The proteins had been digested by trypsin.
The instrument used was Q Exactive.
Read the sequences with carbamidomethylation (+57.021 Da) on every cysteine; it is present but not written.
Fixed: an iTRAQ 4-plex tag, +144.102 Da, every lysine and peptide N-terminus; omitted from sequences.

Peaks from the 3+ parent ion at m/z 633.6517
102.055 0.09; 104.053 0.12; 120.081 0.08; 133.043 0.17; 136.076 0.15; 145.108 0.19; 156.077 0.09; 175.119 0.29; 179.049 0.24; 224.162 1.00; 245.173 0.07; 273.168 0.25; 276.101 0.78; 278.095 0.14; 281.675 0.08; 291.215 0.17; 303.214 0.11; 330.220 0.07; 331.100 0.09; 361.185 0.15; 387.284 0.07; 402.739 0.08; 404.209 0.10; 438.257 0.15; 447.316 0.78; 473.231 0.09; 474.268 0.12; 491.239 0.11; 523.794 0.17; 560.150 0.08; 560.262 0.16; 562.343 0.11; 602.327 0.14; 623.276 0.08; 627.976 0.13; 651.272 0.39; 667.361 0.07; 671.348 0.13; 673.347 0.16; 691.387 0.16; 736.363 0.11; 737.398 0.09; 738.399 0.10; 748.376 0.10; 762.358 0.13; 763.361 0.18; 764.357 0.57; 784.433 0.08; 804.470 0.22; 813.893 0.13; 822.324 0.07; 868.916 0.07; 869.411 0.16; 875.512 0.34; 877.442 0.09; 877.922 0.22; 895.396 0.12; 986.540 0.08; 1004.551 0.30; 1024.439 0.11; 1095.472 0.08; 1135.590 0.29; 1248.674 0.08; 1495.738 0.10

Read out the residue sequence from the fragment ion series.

From precursor m/z 633.6517 and charge 3+, the neutral mass comes to 1897.933 Da.

The y series goes from the C-terminus, and its starting value is water plus a proton (19.018):
y1 175.119: +156.101 = R
y2 447.316: +272.197 = K(+144.10)
y3 562.343: +115.027 = D
y4 691.387: +129.044 = E
y5 804.470: +113.083 = L/I
y6 875.512: +71.042 = A
y7 1004.551: +129.039 = E
y8 1135.590: +131.039 = M
y9 1248.674: +113.084 = L/I
y11 1495.738: +247.064 = a gap, perhaps C(+57.02) + S
Between the last y ion and the whole peptide (MH+): 403.20 = a gap, perhaps C(+57.02) + V, or M + Q, after taking off the terminal +144.10

From the N-terminus, the b series, with one proton (1.007) as its origin:
b1 273.168: +272.161 = Q with the terminal +144.10
b2 404.209: +131.041 = M
b3 491.239: +87.030 = S
b4 651.272: +160.033 = C(+57.02)
b5 764.357: +113.085 = L/I
b6 895.396: +131.039 = M
b7 1024.439: +129.043 = E
b8 1095.472: +71.033 = A

So the match is QMSCLMEALEDKR, and its mass works out to 1897.930 Da. The ladders do not distinguish L from I.

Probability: 99%
Fragment assignments: 102.06 (immonium E) | 104.05 (immonium M) | 133.04 (immonium C(cam)) | 145.11 (tag ion) | 175.12 (y1) | 224.16 (y2++) | 245.17 (a1) | 273.17 (b1) | 281.68 (y3++) | 402.74 (y5++) | 404.21 (b2) | 438.26 (y6++) | 447.32 (y2) | 473.23 (b3-H2O) | 491.24 (b3) | 562.34 (y3) | 623.28 (a4) | 627.98 (precursor-NH3+++) | 651.27 (b4) | 691.39 (y4) | 736.36 (a5) | 748.38 (y11++) | 764.36 (b5) | 804.47 (y5) | 813.89 (y12++) | 875.51 (y6) | 895.40 (b6) | 986.54 (y7-H2O) | 1004.55 (y7) | 1024.44 (b7) | 1095.47 (b8) | 1135.59 (y8) | 1248.67 (y9) | 1495.74 (y11)